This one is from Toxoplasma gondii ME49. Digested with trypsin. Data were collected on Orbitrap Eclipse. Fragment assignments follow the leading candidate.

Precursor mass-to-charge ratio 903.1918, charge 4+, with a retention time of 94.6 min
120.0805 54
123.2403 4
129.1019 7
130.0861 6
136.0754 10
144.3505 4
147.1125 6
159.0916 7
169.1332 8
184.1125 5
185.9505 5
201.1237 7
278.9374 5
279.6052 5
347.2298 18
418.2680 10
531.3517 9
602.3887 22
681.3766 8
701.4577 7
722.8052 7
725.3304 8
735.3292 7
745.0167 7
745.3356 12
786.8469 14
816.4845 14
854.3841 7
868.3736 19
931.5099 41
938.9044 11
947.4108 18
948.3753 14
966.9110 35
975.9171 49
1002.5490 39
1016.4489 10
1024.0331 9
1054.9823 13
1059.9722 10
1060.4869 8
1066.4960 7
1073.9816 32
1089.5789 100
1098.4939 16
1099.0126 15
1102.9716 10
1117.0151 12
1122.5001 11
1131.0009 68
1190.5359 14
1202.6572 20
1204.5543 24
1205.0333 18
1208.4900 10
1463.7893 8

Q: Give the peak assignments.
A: 147.11 -> y1 +K, 347.23 -> y3 +SL, 418.27 -> y4 +A, 531.35 -> y5 +L, 602.39 -> y6 +A, 701.46 -> y7 +V, 816.48 -> y8 +D, 931.51 -> y9 +D, 1002.55 -> y10 +A, 1089.58 -> y11 +S, 1202.66 -> y12 +L, 1463.79 -> y15 +GGF, 948.38 -> b9, 1208.49 -> b11 +PY, 722.81 -> b13^2 +HV, 786.85 -> b14^2 +Q, 868.37 -> b15^2 +Y, 947.41 -> b17^2 +AS, 975.92 -> b18^2 +G, 1073.98 -> b20^2 +PV, 735.33 -> b21^3 +G, 1131.00 -> b22^2 +G, 129.10 -> y1-H2O, 130.09 -> y1-NH3, 201.12 -> y4-NH3^2, 938.90 -> b17-NH3^2, 966.91 -> b18-H2O^2, 1122.50 -> b22-NH3^2, 120.08 -> imm(F), 136.08 -> imm(Y)

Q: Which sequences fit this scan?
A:
1) SDTYHADGTPYHVQYASGPVGGFLSADDVALASLK (prob. 0.99)

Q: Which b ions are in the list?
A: b9, b11, b13, b14, b15, b17, b18, b20, b21 and b22.

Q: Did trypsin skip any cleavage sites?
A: None present.

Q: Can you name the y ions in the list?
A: y1, y3, y4, y5, y6, y7, y8, y9, y10, y11, y12 and y15.